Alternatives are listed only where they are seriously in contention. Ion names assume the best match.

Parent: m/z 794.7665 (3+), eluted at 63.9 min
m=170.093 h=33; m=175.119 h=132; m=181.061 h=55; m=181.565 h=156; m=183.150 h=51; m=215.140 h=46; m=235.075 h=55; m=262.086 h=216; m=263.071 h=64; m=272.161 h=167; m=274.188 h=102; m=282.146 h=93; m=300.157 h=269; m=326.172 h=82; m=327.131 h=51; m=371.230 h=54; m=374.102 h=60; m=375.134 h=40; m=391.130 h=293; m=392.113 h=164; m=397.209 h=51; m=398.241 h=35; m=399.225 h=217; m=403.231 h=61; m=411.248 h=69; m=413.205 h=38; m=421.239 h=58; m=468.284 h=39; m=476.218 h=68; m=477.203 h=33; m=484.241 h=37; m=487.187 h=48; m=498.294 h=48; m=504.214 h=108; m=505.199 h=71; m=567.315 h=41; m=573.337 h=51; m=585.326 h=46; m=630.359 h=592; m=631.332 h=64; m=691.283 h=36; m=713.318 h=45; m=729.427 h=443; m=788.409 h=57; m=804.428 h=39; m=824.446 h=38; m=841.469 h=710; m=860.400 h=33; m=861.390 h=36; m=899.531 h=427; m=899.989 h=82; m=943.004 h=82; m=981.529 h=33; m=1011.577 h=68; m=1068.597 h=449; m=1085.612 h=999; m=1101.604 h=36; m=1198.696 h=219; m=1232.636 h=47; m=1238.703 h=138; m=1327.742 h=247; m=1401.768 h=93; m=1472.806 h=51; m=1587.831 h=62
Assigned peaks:
175.119  y1
274.188  y2
411.248  y3
631.332  y5
841.469  y7
421.239  y7²⁺
1011.577  y8
1068.597  y9
1238.703  y10
1401.768  y11
1472.806  y12
1587.831  y13
943.004  y16²⁺
300.157  b2
399.225  b3
498.294  b4
585.326  b5
981.529  b9
824.446  y7-NH3
282.146  b2-H2O
567.315  b5-H2O
272.161  a2
371.230  a3
326.172  internal-PID
397.209  internal-PIDA
398.241  internal-K(ac)GK(ac)
413.205  internal-SPID
Potential peptides:
1) K(ac)EVVSPIDAYK(ac)GK(ac)PLGYHVR	0.90
Calculated monoisotopic mass: 2381.2743 Da | Bond coverage: 15 of 19 | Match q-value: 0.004 | Protein: Putative methyltransferase YGR283C (YGR283C, P53336) | Position in protein: 204-223 | Taxon: Saccharomyces cerevisiae | Precursor neutral mass: 2381.278 Da | Stretches of unproven order: K1-E2, P6-I7, P14-L15, G16-Y17

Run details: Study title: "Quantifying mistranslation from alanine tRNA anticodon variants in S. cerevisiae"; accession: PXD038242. organism=Saccharomyces cerevisiae. The study measures how much alanine is wrongly incorporated into yeast proteins when cells express one of 57 alanine tRNAs with altered anticodons. Each strain carries a single-copy plasmid with one tRNA variant under doxycycline induction, and the proteome is analysed by LC-MS/MS to detect substitutions of the codon-specified amino acid by alanine. Conditions of this sample: material: cells; medium: medium lacking leucine and uracil. Proteolysis was carried out with trypsin. MS2 spectra: HCD, acquired on Orbitrap Eclipse.